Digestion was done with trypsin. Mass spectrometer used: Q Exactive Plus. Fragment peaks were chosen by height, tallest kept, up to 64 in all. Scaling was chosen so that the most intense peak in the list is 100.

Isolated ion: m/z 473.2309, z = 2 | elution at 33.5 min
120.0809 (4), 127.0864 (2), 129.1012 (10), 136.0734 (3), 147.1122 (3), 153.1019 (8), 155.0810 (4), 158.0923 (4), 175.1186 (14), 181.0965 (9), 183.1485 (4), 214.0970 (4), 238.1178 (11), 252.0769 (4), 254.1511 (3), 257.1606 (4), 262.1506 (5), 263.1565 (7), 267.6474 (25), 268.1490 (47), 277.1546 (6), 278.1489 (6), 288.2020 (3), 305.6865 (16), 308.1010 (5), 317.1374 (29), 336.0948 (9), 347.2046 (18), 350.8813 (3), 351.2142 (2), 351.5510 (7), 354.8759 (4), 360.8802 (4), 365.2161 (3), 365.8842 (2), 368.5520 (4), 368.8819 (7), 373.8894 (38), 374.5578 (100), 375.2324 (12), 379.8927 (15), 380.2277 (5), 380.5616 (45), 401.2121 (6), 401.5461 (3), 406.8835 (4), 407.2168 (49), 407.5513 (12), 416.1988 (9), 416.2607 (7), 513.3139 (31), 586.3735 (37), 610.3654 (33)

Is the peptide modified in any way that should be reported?
Yes, modified as follows: phosphorylation on T3.

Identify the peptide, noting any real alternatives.
PGT(+79.97)PPIAGR, 99%

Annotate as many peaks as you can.
127.0864 = a_2, 155.0810 = b_2, 158.0923 = y_1-NH3, 175.1186 = y_1, 238.1178 = b_3-H3PO4, 257.1606 = y_5++, 305.6865 = y_6++, 308.1010 = a_3, 336.0948 = b_3, 347.2046 = y_7-H3PO4++, 416.2607 = y_4, 513.3139 = y_5, 610.3654 = y_6

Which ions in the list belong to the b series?
b2 and b3.

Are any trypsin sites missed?
No missed sites.